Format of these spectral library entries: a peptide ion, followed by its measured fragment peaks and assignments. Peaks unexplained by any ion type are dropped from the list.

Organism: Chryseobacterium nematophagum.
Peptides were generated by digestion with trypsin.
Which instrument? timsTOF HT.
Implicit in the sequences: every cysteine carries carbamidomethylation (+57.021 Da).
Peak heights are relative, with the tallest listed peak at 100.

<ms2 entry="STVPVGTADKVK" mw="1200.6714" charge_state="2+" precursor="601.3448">
<mz_values>914.533 718.410 817.476 507.306 1201.681 896.519 541.263 700.392 661.382 270.144 560.345 1013.604 489.305 345.141 374.275 498.297</mz_values>
<intensity_values>100 30 12 7 7 4 3 3 2 2 2 2 1 1 1 1</intensity_values>
<ion>"y9" "y7" "y8" "y10^2" "precursor" "y9-H2O" "int(PVGTAD)" "y7-H2O" "y6" "b3-H2O" "y5" "y10" "y4" "int(GTAD)" "y3" "y10-H2O^2"</ion>
</ms2>
Match confidence: 99%

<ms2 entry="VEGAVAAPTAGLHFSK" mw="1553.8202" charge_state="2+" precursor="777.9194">
<mz_values>957.514 1099.592 1028.550 357.178 1198.659 518.278 598.323 456.244 286.140 759.411 688.373 329.179 939.508 527.279 1327.720 428.250 1326.717 695.367 580.311 339.169 728.374 299.171 860.472</mz_values>
<intensity_values>100 47 33 19 11 9 8 7 7 7 6 6 6 5 5 4 4 3 2 2 2 2 2</intensity_values>
<ion>"y9" "y11" "y10" "b4" "y12" "y4" "b7" "b5" "b3" "y7" "y6" "a4" "y9-H2O" "b6" "y14 iso1" "a5" "y14" "b8" "b7-H2O" "b4-H2O" "y15^2" "int(GAVA)" "y8"</ion>
</ms2>
Match confidence: 99%